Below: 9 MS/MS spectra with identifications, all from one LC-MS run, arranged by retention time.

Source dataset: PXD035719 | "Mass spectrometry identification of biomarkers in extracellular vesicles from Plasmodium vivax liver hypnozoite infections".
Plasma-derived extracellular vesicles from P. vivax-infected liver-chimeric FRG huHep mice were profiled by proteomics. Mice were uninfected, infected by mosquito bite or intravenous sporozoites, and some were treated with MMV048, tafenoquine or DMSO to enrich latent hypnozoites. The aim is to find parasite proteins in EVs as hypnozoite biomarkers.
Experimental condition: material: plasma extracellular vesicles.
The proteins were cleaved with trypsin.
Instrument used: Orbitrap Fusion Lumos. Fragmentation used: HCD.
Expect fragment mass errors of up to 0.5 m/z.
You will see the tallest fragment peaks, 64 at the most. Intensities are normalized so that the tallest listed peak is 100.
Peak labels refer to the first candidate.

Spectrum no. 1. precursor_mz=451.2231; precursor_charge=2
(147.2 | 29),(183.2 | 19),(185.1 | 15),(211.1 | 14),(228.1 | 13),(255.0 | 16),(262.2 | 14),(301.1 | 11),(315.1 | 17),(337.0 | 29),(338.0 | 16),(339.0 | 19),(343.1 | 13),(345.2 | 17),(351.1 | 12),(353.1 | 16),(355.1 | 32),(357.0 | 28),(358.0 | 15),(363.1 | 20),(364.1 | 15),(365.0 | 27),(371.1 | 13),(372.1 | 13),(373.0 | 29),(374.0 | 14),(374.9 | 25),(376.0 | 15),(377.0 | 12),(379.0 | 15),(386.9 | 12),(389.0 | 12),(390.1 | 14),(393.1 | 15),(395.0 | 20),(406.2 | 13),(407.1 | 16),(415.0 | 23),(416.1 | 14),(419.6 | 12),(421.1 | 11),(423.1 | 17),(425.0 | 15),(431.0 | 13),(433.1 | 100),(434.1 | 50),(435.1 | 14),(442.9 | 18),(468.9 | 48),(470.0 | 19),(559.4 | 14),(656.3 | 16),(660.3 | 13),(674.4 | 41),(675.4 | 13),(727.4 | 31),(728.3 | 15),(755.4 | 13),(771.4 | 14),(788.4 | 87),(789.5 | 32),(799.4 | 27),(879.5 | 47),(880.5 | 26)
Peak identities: 147.2 y1; 390.1 y4; 674.4 y6; 788.4 y7; 228.1 b2; 365.0 b3; 656.3 b6; 755.4 b7; 211.1 b2-NH3; 337.0 a3; 675.4 y6 M+1; 789.5 y7 M+1
Leading candidate: LNDFSGVK plus a sodium ion in place of a proton (+21.982 Da), site not determined (strong, 90%)

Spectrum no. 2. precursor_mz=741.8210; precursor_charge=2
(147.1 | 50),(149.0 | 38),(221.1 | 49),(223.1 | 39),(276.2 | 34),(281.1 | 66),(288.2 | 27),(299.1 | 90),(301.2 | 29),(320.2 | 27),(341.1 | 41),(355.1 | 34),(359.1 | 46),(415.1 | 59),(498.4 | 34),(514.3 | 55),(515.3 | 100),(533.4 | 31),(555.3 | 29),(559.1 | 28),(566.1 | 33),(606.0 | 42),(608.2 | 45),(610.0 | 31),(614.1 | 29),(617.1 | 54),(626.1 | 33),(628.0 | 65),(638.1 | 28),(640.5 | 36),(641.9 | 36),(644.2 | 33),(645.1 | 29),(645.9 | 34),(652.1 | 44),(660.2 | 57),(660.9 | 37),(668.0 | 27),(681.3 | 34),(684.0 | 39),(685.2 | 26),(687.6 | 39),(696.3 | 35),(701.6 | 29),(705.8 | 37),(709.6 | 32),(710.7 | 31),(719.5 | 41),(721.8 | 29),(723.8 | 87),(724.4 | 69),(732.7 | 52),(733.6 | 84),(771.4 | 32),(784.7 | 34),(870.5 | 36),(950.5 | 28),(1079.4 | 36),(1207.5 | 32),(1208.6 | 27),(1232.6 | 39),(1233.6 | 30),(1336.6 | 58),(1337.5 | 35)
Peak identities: 147.1 y1; 276.2 y2; 533.4 y4; 771.4 y6; 870.5 y7; 1232.6 y10; 617.1 y10 2+; 950.5 b8; 1079.4 b9; 1207.5 b10; 1336.6 b11; 320.2 b3-H2O; 223.1 a2; 732.7 precursor-H2O 2+; 1208.6 b10 M+1; 1233.6 y10 M+1; 1337.5 b11 M+1
Leading candidate: YSSFQVSEEQEK plus a sodium ion in place of a proton (+21.982 Da), site not determined (strong, 90%)

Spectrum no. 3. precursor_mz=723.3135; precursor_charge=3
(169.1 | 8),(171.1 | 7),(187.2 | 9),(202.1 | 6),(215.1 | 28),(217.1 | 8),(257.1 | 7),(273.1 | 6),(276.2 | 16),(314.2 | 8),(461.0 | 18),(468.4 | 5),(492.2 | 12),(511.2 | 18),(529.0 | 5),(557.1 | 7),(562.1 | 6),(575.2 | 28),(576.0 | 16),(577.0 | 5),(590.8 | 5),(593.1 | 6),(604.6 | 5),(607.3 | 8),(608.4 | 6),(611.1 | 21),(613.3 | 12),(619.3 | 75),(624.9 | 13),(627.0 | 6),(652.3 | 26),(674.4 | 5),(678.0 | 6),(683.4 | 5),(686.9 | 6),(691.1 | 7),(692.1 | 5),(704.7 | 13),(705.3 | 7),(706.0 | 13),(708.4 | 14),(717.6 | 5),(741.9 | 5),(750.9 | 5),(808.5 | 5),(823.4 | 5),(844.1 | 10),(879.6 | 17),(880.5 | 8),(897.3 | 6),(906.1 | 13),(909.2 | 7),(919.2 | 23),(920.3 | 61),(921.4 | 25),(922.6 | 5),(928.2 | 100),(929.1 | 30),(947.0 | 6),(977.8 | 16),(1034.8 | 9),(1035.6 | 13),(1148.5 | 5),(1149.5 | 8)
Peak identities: 276.2 y2; 492.2 y4; 607.3 y5; 708.4 y6; 823.4 y7; 920.3 y8; 461.0 y8 2+; 808.5 y14 2+; 844.1 y15 2+; 879.6 y16 2+; 928.2 y17 2+; 977.8 y18 2+; 1034.8 y19 2+; 215.1 b2; 314.2 b3; 906.1 b9; 511.2 b10 2+; 1149.5 b11; 575.2 b11 2+; 624.9 b12 2+; 947.0 b18 2+; 187.2 a2; 921.4 y8 M+1
Leading candidate: VDVPAADLSDQVPDTDSETR with a calcium ion in place of two protons (+37.947 Da) (unlocalised) (strong, 90%)

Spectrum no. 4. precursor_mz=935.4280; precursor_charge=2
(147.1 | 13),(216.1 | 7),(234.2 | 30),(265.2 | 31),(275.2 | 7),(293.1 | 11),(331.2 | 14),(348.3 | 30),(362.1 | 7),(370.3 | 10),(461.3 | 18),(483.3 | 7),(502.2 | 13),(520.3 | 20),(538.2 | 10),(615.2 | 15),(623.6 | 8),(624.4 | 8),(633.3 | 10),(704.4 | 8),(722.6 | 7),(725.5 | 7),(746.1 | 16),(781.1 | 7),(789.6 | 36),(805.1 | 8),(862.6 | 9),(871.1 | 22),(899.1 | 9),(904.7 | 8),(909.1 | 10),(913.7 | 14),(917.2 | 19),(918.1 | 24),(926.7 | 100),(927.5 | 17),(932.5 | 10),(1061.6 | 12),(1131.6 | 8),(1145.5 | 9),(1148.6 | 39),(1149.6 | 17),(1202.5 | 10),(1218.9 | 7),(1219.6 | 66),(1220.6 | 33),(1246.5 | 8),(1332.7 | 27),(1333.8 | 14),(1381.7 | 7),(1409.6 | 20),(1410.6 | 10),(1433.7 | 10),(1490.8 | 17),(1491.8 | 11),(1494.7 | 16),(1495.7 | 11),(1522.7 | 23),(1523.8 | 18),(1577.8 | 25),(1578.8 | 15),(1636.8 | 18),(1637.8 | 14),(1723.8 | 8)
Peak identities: 147.1 y1; 234.2 y2; 348.3 y3; 461.3 y4; 624.4 y5; 725.5 y6; 1061.6 y9; 1148.6 y10; 1219.6 y11; 1332.7 y12; 1433.7 y13; 1490.8 y14; 746.1 y14 2+; 1577.8 y15; 789.6 y15 2+; 871.1 y16 2+; 293.1 b2; 538.2 b5; 1145.5 b11; 1246.5 b12; 1409.6 b13; 1522.7 b14; 1636.8 b15; 1723.8 b16; 216.1 y2-H2O; 331.2 y3-NH3; 1131.6 y10-NH3; 1202.5 y11-NH3; 275.2 b2-H2O; 362.1 b3-H2O; 520.3 b5-H2O; 633.3 b6-H2O; 704.4 b7-H2O; 265.2 a2; 932.5 a9; 1381.7 a13; 1494.7 a14; 926.7 precursor-H2O 2+; 1149.6 y10 M+1; 1220.6 y11 M+1; 1333.8 y12 M+1; 1410.6 b13 M+1; 1491.8 y14 M+1; 1523.8 b14 M+1; 1578.8 y15 M+1; 1637.8 b15 M+1
Leading candidate: EYSGTIASEANTYLNSK and a sodium ion in place of a proton (+21.982 Da), position not fixed by the fragments (strong, 90%)

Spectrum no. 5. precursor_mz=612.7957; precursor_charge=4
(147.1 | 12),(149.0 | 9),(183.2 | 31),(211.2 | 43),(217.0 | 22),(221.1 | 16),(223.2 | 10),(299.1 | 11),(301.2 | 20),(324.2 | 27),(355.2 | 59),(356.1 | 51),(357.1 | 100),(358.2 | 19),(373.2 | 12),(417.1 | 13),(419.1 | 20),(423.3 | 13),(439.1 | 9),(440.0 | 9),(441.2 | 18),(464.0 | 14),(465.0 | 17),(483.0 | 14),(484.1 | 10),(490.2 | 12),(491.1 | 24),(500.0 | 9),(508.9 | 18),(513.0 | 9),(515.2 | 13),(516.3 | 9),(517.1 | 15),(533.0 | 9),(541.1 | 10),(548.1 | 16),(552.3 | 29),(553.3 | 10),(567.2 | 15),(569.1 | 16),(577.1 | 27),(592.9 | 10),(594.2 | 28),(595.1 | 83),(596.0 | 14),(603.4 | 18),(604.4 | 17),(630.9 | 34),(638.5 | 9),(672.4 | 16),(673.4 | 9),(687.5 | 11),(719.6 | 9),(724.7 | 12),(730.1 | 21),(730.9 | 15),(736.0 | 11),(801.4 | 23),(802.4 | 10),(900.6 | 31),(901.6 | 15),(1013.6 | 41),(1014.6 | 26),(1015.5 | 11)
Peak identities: 147.1 y1; 638.5 y6; 513.0 y10 2+; 719.6 y13 2+; 900.6 y16 2+; 736.0 y19 3+; 355.2 b4-NH3; 517.1 b5-H2O; 567.2 y5 or y15 3+
Leading candidate: SGVQM[Dioxidation]NTNFFHESGLEAHVALK (strong, 85%)

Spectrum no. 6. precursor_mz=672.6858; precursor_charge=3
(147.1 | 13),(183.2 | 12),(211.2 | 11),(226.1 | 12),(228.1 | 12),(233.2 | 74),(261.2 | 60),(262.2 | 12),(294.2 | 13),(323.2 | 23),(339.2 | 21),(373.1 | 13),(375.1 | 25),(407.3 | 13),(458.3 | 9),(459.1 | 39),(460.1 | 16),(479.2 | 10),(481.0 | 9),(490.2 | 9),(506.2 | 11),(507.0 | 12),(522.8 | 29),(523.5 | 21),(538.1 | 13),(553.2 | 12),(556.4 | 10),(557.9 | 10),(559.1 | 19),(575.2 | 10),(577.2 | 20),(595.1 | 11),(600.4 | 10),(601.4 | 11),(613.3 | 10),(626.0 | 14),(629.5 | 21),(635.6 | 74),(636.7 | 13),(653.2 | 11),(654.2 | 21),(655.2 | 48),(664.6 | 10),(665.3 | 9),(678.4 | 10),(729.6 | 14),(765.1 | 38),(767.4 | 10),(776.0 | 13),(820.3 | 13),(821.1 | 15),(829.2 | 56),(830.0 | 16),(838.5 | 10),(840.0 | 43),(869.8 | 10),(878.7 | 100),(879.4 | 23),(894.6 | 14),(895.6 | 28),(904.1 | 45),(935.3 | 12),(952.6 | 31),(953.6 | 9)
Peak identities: 147.1 y1; 294.2 y2; 506.2 y4; 678.4 y6; 522.8 y9 2+; 729.6 y13 2+; 765.1 y14 2+; 878.7 y16 2+; 261.2 b2; 559.1 b5; 233.2 a2; 829.2 y7 or y15 2+; 935.3 b17 2+ or y17 2+
Leading candidate: FLVQAEGVQQSEATVLFK with a sodium ion in place of a proton (+21.982 Da); the site is not settled (strong, 90%)

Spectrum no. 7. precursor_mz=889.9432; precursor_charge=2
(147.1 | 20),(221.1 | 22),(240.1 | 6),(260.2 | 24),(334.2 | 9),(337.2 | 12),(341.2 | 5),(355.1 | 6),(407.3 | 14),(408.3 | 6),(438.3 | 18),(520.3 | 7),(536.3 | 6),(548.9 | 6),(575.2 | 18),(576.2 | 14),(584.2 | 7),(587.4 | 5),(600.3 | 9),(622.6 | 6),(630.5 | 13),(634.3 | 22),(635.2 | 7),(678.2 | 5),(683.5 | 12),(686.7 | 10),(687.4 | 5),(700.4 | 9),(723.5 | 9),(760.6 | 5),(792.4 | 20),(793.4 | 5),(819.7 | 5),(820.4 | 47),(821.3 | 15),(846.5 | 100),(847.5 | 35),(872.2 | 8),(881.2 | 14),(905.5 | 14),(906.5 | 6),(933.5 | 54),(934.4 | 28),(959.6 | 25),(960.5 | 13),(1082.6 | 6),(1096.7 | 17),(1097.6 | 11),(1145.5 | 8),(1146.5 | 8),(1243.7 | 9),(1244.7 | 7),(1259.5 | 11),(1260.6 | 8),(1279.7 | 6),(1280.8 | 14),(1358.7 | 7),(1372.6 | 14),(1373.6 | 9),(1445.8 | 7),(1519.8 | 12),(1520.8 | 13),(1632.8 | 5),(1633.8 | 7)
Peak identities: 147.1 y1; 260.2 y2; 407.3 y3; 520.3 y4; 634.3 y5; 846.5 y7; 959.6 y8; 1096.7 y9; 548.9 y9 2+; 1243.7 y10; 622.6 y10 2+; 1358.7 y11; 1445.8 y12; 723.5 y12 2+; 221.1 b2; 334.2 b3; 536.3 b5; 683.5 b6; 820.4 b7; 933.5 b8; 1145.5 b10; 1259.5 b11; 630.5 b11 2+; 1372.6 b12; 1519.8 b13; 1632.8 b14; 792.4 a7; 905.5 a8; 881.2 precursor-H2O 2+; 635.2 y5 M+1; 821.3 b7 M+1; 847.5 y7 M+1; 934.4 b8 M+1; 960.5 y8 M+1; 1097.6 y9 M+1; 1244.7 y10 M+1; 1260.6 b11 M+1; 1373.6 b12 M+1; 1520.8 b13 M+1
Leading candidate: M[Dioxidation]GLSDFHIPDNLFLK (strong, 85%)

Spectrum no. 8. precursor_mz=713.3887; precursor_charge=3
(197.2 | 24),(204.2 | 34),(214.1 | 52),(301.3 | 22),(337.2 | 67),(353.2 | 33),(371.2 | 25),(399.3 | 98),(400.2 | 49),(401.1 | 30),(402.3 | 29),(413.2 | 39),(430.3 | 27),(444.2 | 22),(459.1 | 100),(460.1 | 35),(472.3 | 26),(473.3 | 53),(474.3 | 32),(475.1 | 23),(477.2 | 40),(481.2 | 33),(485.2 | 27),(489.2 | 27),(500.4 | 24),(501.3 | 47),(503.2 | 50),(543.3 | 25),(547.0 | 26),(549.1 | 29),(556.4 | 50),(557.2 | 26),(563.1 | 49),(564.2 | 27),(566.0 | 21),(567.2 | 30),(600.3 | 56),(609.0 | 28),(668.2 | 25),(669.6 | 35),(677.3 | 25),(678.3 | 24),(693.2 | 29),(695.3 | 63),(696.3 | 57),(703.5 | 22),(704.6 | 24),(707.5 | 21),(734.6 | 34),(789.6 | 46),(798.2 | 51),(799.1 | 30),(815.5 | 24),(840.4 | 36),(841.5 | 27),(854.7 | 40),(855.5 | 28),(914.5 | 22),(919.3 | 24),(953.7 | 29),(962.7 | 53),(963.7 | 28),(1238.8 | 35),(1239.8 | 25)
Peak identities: 204.2 y2; 430.3 y4; 703.5 y7; 840.4 y8; 953.7 y9; 1238.8 y12; 669.6 y13 2+; 798.2 y15 2+; 919.3 y17 2+; 962.7 y18 2+; 214.1 b2; 301.3 b3; 543.3 b5; 197.2 b2-NH3; 854.7 y16 2+ or b16 2+; 1239.8 y12 M+1
Leading candidate: VNSEIQEVTALIHDGTLLGK selected as M+1 (very strong, 99%)

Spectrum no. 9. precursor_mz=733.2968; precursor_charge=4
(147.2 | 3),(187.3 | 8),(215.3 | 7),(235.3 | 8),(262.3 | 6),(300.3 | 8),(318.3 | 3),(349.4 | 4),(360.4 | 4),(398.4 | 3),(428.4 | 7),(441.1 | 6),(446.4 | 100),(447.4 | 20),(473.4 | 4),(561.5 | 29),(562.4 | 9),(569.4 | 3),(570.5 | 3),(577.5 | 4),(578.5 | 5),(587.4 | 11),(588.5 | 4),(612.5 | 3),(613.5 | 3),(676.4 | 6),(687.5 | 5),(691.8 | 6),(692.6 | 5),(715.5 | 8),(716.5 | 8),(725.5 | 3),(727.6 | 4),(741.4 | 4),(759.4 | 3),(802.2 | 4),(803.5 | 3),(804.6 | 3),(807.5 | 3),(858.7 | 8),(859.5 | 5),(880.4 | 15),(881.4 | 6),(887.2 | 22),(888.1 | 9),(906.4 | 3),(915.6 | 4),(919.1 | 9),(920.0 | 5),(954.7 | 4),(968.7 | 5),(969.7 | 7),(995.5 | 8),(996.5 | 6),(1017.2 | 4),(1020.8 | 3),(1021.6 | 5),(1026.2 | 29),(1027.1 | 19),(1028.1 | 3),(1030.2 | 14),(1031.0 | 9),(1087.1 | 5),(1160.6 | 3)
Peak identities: 147.2 y1; 262.3 y2; 349.4 y3; 446.4 y4; 561.5 y5; 676.4 y6; 880.4 y8; 995.5 y9; 915.6 y17 2+; 1030.2 y20 2+; 215.3 b2; 612.5 b5; 759.4 b6; 858.7 b16 2+; 887.2 b17 2+; 1026.2 b19 2+; 428.4 y4-H2O; 715.5 y7-H2O; 360.4 b3-H2O; 741.4 b6-H2O; 187.3 a2; 447.4 y4 M+1; 562.4 y5 M+1; 881.4 y8 M+1; 996.5 y9 M+1
Leading candidate: LTYAYFIGGDAGDAFDGYDFGDDPSDK with a calcium ion in place of two protons (+37.947 Da); the site is not settled (strong, 90%)